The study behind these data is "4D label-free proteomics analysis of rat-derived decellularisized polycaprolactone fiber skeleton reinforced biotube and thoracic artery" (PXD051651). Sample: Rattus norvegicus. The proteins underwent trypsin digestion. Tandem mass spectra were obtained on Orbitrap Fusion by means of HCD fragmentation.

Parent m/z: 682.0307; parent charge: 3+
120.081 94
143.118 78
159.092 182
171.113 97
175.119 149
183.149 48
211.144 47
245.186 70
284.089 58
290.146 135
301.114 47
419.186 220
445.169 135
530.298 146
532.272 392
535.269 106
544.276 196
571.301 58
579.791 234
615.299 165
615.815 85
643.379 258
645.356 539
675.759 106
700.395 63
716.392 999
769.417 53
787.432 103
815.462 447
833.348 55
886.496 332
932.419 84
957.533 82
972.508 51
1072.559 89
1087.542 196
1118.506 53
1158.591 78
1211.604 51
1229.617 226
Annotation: y1 175.119 | y2 290.146 | y3 419.186 | y4 532.272 | y5 645.356 | y6 716.392 | y7 815.462 | y8 886.496 | y9 957.533 | y10 1072.559 | b2 211.144 | b5 530.298 | b6 643.379 | b7 700.395 | b8 787.432 | b10 972.508 | b11 1087.542 | b12 1158.591 | b13 1229.617 | b8-H2O 769.417 | b13-H2O 1211.604 | a2 183.149 | int(LG-CO) 143.118 | int(LG) 171.113 | int(GQD) 301.114 | immonium F 120.081
Top hit: LPFTALGSGQDAAVALLEDR
Posterior probability: 98%
PTMs: none | Molecular formula: C90H146N24O30 | Monoisotopic mass: 2043.0637 Da | Mass error: +3.2 ppm | Source protein: Proteasome subunit beta type-10 (Psmb10, Q4KM35) | Location: 161-180 | Protein's organism: Rattus norvegicus | Precursor neutral mass: 2043.070 Da | Residues the ladder does not order: L1-P2, F3-A5, G9-Q10